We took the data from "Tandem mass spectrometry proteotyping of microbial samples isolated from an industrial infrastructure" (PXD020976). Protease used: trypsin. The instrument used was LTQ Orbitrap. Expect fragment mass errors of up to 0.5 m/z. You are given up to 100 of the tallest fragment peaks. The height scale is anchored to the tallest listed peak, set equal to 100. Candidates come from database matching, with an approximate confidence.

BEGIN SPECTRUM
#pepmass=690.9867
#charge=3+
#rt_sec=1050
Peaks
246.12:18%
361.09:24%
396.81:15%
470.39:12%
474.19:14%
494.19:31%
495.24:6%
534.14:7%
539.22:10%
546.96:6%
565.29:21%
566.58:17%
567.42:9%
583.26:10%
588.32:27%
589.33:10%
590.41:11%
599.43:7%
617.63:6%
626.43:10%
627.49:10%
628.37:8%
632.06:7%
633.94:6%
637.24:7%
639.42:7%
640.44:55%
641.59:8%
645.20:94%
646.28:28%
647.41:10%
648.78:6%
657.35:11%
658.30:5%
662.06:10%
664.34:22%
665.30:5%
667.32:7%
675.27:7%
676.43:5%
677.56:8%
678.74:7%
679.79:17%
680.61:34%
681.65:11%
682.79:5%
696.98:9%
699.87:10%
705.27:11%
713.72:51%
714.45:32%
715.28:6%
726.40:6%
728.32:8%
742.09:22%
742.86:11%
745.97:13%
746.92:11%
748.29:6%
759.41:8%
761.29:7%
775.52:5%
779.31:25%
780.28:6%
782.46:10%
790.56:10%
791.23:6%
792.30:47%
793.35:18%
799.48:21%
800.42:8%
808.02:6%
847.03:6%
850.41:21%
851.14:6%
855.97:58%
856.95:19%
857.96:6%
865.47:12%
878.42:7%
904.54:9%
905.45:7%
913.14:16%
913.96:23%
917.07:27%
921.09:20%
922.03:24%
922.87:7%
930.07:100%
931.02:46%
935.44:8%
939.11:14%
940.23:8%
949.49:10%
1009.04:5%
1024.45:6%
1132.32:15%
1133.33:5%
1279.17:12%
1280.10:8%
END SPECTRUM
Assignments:
- y2, 246.12
- y3, 361.09
- y4, 474.19
- y5, 588.32
- y6, 645.20
- y7, 792.30
- y7++, 396.81
- y8++, 470.39
- y10++, 599.43
- y13++, 808.02
- y14++, 865.47
- y15++, 930.07
- b9, 1132.32
- b9++, 566.58
- b10++, 640.44
- b11++, 713.72
- b14++, 855.97
- b15-H2O++, 904.54
- y12++ or b6-H2O, 728.32
- y5 isotope, 589.33
- y6 isotope, 646.28
- y7 isotope, 793.35
- b9 isotope, 1133.33
Plausible peptides:
- IVEDC[+57.0215]EKEEFFGNIDAR	99%
Formula: C89H135N23O32S
Calculated mass: 2069.9364 Da
Precursor mass error: +0.9 ppm
Cleavages seen: 11 of 16
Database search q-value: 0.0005
Measured neutral mass: 2069.938 Da